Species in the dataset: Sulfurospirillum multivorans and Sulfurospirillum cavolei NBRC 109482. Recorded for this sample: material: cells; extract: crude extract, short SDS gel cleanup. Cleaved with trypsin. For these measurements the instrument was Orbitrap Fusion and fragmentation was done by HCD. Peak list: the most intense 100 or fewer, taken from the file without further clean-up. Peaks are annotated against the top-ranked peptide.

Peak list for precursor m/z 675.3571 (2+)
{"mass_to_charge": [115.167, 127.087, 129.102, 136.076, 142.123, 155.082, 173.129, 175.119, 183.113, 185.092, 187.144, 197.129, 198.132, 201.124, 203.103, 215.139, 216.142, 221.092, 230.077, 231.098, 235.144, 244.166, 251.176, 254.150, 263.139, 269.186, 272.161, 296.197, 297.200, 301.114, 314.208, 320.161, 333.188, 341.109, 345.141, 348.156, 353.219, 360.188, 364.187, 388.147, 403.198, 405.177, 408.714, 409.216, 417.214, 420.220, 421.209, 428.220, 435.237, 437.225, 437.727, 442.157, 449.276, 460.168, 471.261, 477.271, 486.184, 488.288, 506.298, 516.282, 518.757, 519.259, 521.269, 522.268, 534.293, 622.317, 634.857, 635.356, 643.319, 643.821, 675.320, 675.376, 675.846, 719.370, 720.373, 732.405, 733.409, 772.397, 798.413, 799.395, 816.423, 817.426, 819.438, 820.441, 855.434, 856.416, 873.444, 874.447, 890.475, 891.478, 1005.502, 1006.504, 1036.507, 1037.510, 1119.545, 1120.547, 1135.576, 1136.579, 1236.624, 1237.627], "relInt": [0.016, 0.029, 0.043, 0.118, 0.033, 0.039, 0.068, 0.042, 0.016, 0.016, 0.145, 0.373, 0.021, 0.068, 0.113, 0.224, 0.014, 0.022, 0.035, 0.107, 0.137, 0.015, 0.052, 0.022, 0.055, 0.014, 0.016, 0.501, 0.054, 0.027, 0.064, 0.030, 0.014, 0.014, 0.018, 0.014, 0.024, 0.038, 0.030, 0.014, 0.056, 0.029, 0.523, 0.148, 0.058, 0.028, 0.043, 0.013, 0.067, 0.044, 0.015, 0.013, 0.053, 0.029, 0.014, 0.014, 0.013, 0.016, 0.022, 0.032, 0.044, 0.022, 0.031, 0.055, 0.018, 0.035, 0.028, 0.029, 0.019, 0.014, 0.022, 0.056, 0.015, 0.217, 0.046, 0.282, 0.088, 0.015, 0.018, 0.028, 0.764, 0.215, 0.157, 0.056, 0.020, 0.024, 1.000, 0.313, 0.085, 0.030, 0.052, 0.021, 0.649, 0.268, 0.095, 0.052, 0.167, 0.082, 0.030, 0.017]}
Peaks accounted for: 175.119 -> y1 +R, 333.188 -> y3 +GT, 420.220 -> y4 +S, 521.269 -> y5 +T, 622.317 -> y6 +T, 719.370 -> y7 +P, 360.188 -> y7(2+), 816.423 -> y8 +P, 408.714 -> y8(2+), 873.444 -> y9 +G, 437.225 -> y9(2+), 1036.507 -> y10 +Y, 518.757 -> y10(2+), 1135.576 -> y11 +V, 1236.624 -> y12 +T, 215.139 -> b2 +IT, 314.208 -> b3 +V, 477.271 -> b4 +Y, 534.293 -> b5 +G, 403.198 -> y4-17, 798.413 -> y8-18, 799.395 -> y8-17, 855.434 -> y9-18, 856.416 -> y9-17, 428.220 -> y9-18(2+), 197.129 -> b2-18, 296.197 -> b3-18, 516.282 -> b5-18, 187.144 -> a2, 449.276 -> a4, 506.298 -> a5, 127.087 -> internal GP-28, 155.082 -> internal GP, 173.129 -> internal TV-28, 183.113 -> internal TV-18, 185.092 -> internal TT-18, 201.124 -> internal TV, 203.103 -> internal TT, 221.092 -> internal YG, 235.144 -> internal VY-28, 263.139 -> internal VY, 320.161 -> internal VYG, 364.187 -> internal TVY, 417.214 -> internal VYGP, 421.209 -> internal TVYG, 136.076 -> Imm-Y, 198.132 -> b2-18 iso1, 216.142 -> b2 iso1, 297.200 -> b3-18 iso1, 409.216 -> y8(2+) iso1, 437.727 -> y9(2+) iso1, 519.259 -> y10(2+) iso1, 720.373 -> y7 iso1, 817.426 -> y8 iso1, 874.447 -> y9 iso1, 1037.510 -> y10 iso1, 1136.579 -> y11 iso1, 1237.627 -> y12 iso1
Likeliest peptide: ITVYGPPTTSGTR
Certainty: almost certain, 99%
Chemical formula: C59H96N16O20
Matched intensity: 80%
Bonds covered: 11 of 12
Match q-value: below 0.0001
Source protein: Phosphate ABC transporter, periplasmic phosphate-binding protein PstS (pstS, A0AA86AQI7)
Protein positions: 166-178
Species: Sulfurospirillum multivorans
Neutral mass: 1348.700 Da
Order taken from the database: G11-T12